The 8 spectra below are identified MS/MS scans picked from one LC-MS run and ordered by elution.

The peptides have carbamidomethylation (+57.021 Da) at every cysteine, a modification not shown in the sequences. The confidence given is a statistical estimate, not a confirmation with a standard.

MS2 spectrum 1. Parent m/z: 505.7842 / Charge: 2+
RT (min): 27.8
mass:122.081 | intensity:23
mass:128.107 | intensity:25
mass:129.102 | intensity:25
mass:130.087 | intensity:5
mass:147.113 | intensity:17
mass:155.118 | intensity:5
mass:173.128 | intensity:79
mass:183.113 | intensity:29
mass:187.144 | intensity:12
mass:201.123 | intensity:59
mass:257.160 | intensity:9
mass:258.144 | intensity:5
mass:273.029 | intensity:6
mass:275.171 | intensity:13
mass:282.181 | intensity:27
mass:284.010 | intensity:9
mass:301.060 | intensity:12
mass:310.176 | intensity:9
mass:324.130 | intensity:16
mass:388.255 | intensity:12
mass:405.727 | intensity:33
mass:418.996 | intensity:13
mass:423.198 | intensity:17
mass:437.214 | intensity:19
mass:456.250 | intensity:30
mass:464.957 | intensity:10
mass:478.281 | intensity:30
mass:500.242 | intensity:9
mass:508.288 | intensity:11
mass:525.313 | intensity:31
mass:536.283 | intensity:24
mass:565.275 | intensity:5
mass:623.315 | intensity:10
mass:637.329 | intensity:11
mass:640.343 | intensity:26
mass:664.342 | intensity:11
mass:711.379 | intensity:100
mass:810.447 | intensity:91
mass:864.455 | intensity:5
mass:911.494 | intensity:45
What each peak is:
129.102	y1-H2O
130.087	y1-NH3
147.113	y1
173.128	a2
183.113	b2-H2O
201.123	b2
257.160	y2-H2O
258.144	y2-NH3
275.171	y2
282.181	b3-H2O
324.130	int(ADH)
388.255	y3
405.727	y7++
423.198	int(VADH)
437.214	int(ADHI)
456.250	y8++
508.288	y4-NH3
525.313	y4
623.315	b6
640.343	y5
711.379	y6
810.447	y7
864.455	b8
911.494	y8
Match: VTVADHIQK (prob. 99%)
Modified residues: none
Theoretical neutral mass: 1009.5556 Da
Error: -1.8 ppm
Intensity explained: 77%

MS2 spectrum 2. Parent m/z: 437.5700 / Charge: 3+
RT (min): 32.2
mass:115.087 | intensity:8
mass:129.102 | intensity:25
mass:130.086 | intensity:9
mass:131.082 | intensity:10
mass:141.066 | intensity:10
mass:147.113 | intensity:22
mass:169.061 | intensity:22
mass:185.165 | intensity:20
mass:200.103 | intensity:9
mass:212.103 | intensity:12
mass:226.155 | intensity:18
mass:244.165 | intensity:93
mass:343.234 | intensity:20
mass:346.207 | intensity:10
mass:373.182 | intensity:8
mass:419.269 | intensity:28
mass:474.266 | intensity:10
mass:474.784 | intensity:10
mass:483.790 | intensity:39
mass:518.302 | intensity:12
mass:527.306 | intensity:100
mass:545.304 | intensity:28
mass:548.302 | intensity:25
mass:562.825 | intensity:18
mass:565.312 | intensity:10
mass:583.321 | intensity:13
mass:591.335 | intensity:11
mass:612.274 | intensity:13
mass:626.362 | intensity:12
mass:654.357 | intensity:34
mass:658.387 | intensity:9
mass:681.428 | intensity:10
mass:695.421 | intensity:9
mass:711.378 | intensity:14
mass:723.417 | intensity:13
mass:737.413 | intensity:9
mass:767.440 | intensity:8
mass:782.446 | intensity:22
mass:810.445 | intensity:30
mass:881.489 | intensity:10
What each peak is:
129.102	y1-H2O
130.086	y1-NH3
147.113	y1
169.061	b2-H2O
226.155	y2-H2O
244.165	y2
343.234	y3
373.182	int(SER)
419.269	y7++
474.784	y8-H2O++
483.790	y8++
518.302	y9-H2O++
527.306	y9++
562.825	y10++
591.335	y11++
612.274	b6-H2O
681.428	y6
Match: EGASERPLQVPK (prob. 90%)
Modified residues: none
Theoretical neutral mass: 1309.6990 Da
Error: -8.3 ppm
Intensity explained: 58%

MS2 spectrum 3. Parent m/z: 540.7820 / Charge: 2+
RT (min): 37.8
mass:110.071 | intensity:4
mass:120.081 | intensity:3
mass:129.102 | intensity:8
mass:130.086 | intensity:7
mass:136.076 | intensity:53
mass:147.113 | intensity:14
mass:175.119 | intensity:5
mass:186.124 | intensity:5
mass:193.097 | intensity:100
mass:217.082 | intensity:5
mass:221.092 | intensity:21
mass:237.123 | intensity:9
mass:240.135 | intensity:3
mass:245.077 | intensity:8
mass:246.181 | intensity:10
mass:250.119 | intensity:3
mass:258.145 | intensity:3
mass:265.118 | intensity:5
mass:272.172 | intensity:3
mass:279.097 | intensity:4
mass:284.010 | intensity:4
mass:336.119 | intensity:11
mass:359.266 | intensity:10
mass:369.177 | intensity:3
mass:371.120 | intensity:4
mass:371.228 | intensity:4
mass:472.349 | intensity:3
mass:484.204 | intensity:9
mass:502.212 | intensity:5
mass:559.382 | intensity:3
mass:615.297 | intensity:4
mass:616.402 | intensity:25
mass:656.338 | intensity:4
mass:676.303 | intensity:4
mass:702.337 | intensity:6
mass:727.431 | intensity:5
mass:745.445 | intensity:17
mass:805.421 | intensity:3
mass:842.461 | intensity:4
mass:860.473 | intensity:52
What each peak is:
129.102	y1-H2O
130.086	y1-NH3
136.076	immonium Y
147.113	y1
193.097	a2
217.082	int(DE-CO)
221.092	b2
240.135	int(GSI-H2O)
245.077	int(DE)
246.181	y2
258.145	int(GSI)
279.097	int(YD)
336.119	b3
359.266	y3
371.228	int(GSII)
472.349	y4
559.382	y5
616.402	y6
727.431	y7-H2O
745.445	y7
842.461	y8-H2O
860.473	y8
Match: GYDEGSIIVK (prob. 99%)
Modified residues: none
Theoretical neutral mass: 1079.5499 Da
Error: -0.4 ppm
Intensity explained: 82%

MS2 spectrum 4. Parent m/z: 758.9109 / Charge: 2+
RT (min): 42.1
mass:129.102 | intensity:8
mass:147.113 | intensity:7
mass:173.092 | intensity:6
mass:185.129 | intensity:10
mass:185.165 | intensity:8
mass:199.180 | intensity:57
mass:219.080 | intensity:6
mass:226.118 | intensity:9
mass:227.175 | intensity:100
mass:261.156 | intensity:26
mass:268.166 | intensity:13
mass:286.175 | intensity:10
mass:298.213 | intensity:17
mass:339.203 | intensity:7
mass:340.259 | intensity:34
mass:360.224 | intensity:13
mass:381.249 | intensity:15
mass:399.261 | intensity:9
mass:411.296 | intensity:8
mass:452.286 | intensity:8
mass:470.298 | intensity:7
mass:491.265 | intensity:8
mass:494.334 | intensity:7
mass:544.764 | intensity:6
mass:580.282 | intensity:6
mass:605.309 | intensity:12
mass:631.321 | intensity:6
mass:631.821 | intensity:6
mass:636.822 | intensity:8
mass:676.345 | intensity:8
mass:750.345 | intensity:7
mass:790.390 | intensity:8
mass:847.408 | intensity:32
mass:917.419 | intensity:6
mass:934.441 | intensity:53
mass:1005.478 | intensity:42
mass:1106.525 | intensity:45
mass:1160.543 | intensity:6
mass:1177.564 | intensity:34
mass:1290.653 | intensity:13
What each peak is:
129.102	y1-H2O
147.113	y1
173.092	int(AT)
185.129	int(LA)
199.180	a2
227.175	b2
261.156	y2
268.166	int(LAT-H2O)
286.175	int(LAT)
298.213	int(LLA)
340.259	b3
360.224	y3
399.261	int(LLAT)
411.296	b4
491.265	y4
494.334	b5-H2O
544.764	y11-H2O++
580.282	y12-H2O++
605.309	y5
636.822	y13-H2O++
676.345	y6
790.390	y7
847.408	y8
917.419	y9-NH3
934.441	y9
1005.478	y10
1106.525	y11
1160.543	y12-NH3
1177.564	y12
1290.653	y13
Match: LLLATASGNANMVNK (prob. 99%)
Modified residues: none
Theoretical neutral mass: 1515.8079 Da
Error: -0.4 ppm
Intensity explained: 89%

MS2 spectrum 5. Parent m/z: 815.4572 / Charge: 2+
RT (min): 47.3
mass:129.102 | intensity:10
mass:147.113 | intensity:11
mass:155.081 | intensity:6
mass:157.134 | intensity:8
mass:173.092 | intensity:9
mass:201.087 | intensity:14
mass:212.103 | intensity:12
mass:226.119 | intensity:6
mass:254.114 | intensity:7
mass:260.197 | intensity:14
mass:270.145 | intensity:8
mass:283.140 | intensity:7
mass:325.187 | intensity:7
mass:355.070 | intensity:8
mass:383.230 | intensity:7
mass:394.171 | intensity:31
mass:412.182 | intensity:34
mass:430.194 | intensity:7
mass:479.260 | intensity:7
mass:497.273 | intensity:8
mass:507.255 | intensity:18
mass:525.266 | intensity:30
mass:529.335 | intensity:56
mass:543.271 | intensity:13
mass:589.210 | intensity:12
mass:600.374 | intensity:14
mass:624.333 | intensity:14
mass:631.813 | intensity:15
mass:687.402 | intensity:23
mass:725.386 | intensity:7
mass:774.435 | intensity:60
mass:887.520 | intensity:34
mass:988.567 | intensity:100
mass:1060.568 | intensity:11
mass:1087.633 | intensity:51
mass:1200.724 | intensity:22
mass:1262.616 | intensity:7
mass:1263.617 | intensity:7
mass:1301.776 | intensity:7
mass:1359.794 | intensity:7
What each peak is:
129.102	y1-H2O
147.113	y1
173.092	a2
201.087	b2
254.114	b3-H2O
260.197	y2
270.145	int(APT)
383.230	int(PTAI)
412.182	b5-H2O
430.194	b5
525.266	b6-H2O
529.335	y5
543.271	b6
600.374	y6
624.333	b7-H2O
687.402	y7
725.386	b8-H2O
774.435	y8
887.520	y9
988.567	y10
1087.633	y11
1200.724	y12
1301.776	y13
Match: EAAGTLVTLSSAPTAIK (prob. 99%)
Modified residues: none
Theoretical neutral mass: 1628.8985 Da
Error: +0.8 ppm
Intensity explained: 76%

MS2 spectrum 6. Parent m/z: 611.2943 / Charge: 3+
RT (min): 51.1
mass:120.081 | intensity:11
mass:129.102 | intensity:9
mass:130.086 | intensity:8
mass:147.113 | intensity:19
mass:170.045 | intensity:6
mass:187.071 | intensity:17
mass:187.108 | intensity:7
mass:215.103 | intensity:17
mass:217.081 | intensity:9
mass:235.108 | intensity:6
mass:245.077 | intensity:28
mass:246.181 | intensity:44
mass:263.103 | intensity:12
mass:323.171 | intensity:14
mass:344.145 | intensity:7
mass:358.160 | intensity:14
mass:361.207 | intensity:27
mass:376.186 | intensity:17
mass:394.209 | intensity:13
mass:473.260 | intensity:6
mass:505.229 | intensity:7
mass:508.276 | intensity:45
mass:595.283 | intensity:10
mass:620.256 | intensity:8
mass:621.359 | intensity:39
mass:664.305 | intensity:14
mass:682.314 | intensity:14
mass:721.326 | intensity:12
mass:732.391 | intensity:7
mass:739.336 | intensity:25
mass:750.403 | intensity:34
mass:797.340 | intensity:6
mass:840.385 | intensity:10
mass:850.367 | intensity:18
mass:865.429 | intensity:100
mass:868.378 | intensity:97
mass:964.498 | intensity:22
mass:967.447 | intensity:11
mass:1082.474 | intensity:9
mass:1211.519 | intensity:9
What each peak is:
120.081	immonium F
129.102	y1-H2O
130.086	y1-NH3
147.113	y1
187.071	int(GE)
187.108	int(VD-CO)
215.103	int(VD)
217.081	int(DE-CO)
235.108	int(FD-CO)
245.077	int(DE)
246.181	y2
263.103	int(FD)
323.171	b4
344.145	int(EVD)
358.160	int(DEL)
361.207	y3
376.186	int(LFD)
394.209	b5
505.229	int(DELF)
508.276	y4
595.283	b8
621.359	y5
664.305	b9-H2O
682.314	b9
721.326	b10-H2O
732.391	y6-H2O
739.336	b10
750.403	y6
840.385	a11
850.367	b11-H2O
865.429	y7
868.378	b11
964.498	y8
967.447	b12
1082.474	b13
1211.519	b14
Match: APGPASGGSGEVDELFDVK (prob. 90%) or PAGPASGGSGEVDELFDVK (prob. 10%)
These differ by one swap of neighbours.
Modified residues: none
Theoretical neutral mass: 1830.8636 Da
Error: -1.4 ppm
Intensity explained: 97%

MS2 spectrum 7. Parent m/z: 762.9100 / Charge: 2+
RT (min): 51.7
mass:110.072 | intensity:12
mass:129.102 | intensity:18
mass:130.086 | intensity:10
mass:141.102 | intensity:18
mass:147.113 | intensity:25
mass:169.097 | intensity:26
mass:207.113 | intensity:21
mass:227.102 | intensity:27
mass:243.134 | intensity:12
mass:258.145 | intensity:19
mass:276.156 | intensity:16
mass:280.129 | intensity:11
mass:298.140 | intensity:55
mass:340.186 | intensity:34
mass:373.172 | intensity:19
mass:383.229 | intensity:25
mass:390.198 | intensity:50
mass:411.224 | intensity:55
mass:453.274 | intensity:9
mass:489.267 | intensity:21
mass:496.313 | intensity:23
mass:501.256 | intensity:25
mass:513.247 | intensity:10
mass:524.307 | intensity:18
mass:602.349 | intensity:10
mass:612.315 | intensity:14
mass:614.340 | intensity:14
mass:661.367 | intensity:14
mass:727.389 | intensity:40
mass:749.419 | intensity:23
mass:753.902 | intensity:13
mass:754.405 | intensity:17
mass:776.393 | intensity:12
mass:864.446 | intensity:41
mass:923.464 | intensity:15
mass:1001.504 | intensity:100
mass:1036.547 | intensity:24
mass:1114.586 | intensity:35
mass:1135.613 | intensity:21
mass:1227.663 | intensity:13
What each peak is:
110.072	immonium H
129.102	y1-H2O
130.086	y1-NH3
141.102	a2
147.113	y1
169.097	b2
227.102	int(PE)
243.134	int(EL)
258.145	y2-H2O
276.156	y2
280.129	b3-H2O
298.140	b3
340.186	int(PEL)
373.172	y3-NH3
383.229	a4
390.198	y3
411.224	b4
453.274	int(PELI)
489.267	y4
496.313	a5
501.256	y8++
513.247	int(IHDF)
524.307	b5
602.349	y5
614.340	y10++
661.367	b6
727.389	y12++
749.419	y6
753.902	precursor-H2O++
754.405	precursor-H2O++ iso1
776.393	b7
864.446	y7
923.464	b8
1001.504	y8
1036.547	b9
1114.586	y9
1135.613	b10
1227.663	y10
Match: APELIHDFLVNEK (prob. 90%)
Modified residues: none
Theoretical neutral mass: 1523.7984 Da
Error: +4.6 ppm
Intensity explained: 96%

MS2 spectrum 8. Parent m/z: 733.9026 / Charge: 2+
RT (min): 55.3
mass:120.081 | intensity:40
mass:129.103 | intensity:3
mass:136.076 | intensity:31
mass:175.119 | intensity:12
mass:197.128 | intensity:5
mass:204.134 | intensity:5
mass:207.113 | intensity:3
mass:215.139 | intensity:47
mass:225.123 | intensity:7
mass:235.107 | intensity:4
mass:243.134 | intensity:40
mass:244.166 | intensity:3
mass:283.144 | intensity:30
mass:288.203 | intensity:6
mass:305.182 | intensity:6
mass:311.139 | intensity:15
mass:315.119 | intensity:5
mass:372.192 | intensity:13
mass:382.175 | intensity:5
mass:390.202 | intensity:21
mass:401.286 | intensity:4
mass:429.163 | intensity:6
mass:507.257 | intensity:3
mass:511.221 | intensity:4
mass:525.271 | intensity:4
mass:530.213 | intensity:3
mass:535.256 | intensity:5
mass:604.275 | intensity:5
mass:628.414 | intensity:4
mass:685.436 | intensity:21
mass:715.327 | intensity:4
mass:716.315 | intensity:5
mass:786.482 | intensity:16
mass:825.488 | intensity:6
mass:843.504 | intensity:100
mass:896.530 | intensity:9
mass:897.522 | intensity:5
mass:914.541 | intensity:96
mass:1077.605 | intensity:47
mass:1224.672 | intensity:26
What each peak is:
120.081	immonium F
136.076	immonium Y
175.119	y1
207.113	int(YA-CO)
215.139	a2
225.123	b2-H2O
235.107	int(YA)
243.134	b2
283.144	int(FY-CO)
288.203	y2
311.139	int(FY)
372.192	b3-H2O
382.175	int(FYA)
390.202	b3
401.286	y3
535.256	b4-H2O
628.414	y5
685.436	y6
786.482	y7
825.488	y8-H2O
843.504	y8
896.530	y9-H2O
897.522	y9-NH3
914.541	y9
1077.605	y10
1224.672	y11
Match: EIFYAGTGNLLLR (prob. 99%)
Modified residues: none
Theoretical neutral mass: 1465.7929 Da
Error: -1.5 ppm
Intensity explained: 91%

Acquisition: Material from Homo sapiens was analysed. The spectra were recorded with HCD fragmentation.